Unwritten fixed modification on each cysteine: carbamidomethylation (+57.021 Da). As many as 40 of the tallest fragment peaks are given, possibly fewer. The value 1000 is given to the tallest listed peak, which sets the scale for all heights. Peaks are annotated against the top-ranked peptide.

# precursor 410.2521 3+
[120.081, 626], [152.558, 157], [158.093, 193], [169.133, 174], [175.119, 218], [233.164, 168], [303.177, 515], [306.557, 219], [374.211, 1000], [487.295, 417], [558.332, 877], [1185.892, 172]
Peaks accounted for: 175.119 = y1; 303.177 = y3; 374.211 = y4; 487.295 = y5; 558.332 = y6; 158.093 = y1-17; 233.164 = a2; 120.081 = immonium F
Candidate peptides: {"FLLTPVAIAAGR": 0.90}
Modified residues: none; Chemical formula: C58H97N15O14; Calculated mass: 1227.7339 Da; Matched intensity: 85%; Bond coverage: 5 of 11; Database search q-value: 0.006; From protein: Glutathione reductase, mitochondrial (gsr-1, Q93379); Position in protein: 325-336; Taxon: Caenorhabditis elegans; Neutral mass: 1227.734 Da; Order not shown by the fragments: F1-V6, A10-G11

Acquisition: The sample originates from Caenorhabditis elegans. The protease used was trypsin. Fragmentation by HCD; spectra measured on Orbitrap Exploris 480.